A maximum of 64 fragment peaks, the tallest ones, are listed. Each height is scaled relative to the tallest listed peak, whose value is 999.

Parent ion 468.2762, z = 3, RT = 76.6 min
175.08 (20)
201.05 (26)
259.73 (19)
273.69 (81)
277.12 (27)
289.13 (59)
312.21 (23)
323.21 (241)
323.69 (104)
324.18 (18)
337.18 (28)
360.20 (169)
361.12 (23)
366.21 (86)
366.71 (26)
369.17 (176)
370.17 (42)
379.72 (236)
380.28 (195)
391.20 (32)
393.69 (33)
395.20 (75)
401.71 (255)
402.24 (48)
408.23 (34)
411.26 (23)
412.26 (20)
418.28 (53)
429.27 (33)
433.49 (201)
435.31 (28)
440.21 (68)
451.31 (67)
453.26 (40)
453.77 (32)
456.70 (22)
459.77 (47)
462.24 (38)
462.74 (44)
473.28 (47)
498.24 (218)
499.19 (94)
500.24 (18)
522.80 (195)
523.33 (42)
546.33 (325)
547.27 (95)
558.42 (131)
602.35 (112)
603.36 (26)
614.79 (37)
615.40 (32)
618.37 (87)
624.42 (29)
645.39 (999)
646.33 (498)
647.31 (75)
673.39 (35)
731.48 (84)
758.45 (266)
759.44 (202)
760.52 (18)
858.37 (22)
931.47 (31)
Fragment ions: 175.08 [y1], 312.21 [y2], 369.17 [y3], 498.24 [y4], 429.27 [y7²⁺], 418.28 [b1], 273.69 [b2²⁺], 645.39 [b3], 453.26 [b5²⁺], 614.79 [b8²⁺], 323.21 [y5²⁺ or b3²⁺], 379.72 [y6²⁺ or b4²⁺], 546.33 [b2 or b7²⁺], 758.45 [b4 or y6], 370.17 [y3 isotope], 499.19 [y4 isotope], 646.33 [b3 isotope]
ID: [TMTpro]-LQVLFEGHR (confidence 0.99)
Mods: a TMTpro tag on the N-terminus; Formula: C58[13C]7H104N16[15N]2O16; Mass error: +1.0 ppm; Share of listed intensity explained: 52%; Backbone bonds with an ion: 7 of 8; Protein match: Transcriptional regulator, ArsR family (KY5_3265c, A0A291Q9X4); Location: 9-17; Precursor neutral mass: 1401.807 Da; Residues whose order the peaks leave open: L4-F5

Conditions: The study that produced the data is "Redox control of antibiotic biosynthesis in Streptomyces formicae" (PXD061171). The sample was prepared from Streptomyces formicae. Sample conditions: material: whole-cell biomass; medium: SFM agar; time: 5 days growth. Digestion: trypsin. Fragmentation by CID; spectra measured on Orbitrap Eclipse. Fragment tolerance: 0.5 m/z.